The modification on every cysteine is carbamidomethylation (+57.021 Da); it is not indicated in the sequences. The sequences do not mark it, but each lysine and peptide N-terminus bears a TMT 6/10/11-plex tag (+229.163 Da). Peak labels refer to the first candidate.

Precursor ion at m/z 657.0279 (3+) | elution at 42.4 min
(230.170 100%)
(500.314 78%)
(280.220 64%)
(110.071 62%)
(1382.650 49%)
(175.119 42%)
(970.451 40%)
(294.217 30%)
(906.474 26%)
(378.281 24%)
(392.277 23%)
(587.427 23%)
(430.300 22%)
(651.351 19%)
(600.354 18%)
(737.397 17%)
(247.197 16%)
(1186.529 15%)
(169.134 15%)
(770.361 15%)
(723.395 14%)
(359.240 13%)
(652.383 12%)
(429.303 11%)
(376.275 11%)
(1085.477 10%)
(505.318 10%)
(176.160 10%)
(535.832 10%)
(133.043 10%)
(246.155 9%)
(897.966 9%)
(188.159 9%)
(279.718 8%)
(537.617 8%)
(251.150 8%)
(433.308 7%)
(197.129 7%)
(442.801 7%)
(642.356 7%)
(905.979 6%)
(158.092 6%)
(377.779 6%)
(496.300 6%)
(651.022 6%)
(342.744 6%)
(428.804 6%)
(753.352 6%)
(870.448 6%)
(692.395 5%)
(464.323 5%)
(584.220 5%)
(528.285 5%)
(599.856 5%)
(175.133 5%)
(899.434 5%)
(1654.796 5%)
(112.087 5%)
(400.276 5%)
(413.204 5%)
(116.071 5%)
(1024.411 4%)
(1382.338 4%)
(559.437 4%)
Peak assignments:
y(1): 175.119
y(2): 246.155
y(3): 359.240
y(4): 496.300
y(8): 970.451
y(9): 1085.477
y(10): 1186.529
y(12): 1382.650
b(1): 587.427
b(1)++: 294.217
b(2)++: 342.744
b(3)++: 392.277
b(4)++: 442.801
b(5)++: 500.314
b(6)++: 535.832
b(7)++: 600.354
b(9)++: 737.397
y(1)-NH3: 158.092
y(6)-NH3: 753.352
a(1): 559.437
parent-H2O+++: 651.022
parent-NH3+++: 651.351
internal PV-CO: 169.134
internal PV: 197.129
internal HL: 251.150
internal PVTD: 413.204
immonium H: 110.071
immonium R-NH3: 112.087
immonium C(cam): 133.043
intact tag: 230.170
Plausible peptides: {"KPVTDAENCHLAR": "high, 99%"}
Molecular formula: C78[13C]8H143N23[15N]2O25S | Monoisotopic mass: 1968.0617 Da | Error: +0.1 ppm | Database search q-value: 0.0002 | Organism: Bos taurus

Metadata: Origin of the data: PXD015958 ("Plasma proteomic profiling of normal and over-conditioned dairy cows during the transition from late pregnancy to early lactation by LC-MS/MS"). Sample organism: Bos taurus. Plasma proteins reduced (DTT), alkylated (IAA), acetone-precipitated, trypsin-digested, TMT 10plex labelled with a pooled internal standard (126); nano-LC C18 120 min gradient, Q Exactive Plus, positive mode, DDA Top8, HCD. Experimental condition: strain: Holstein; material: blood plasma. Proteolytic enzyme: trypsin. The mass spectrometer was Q Exactive Plus.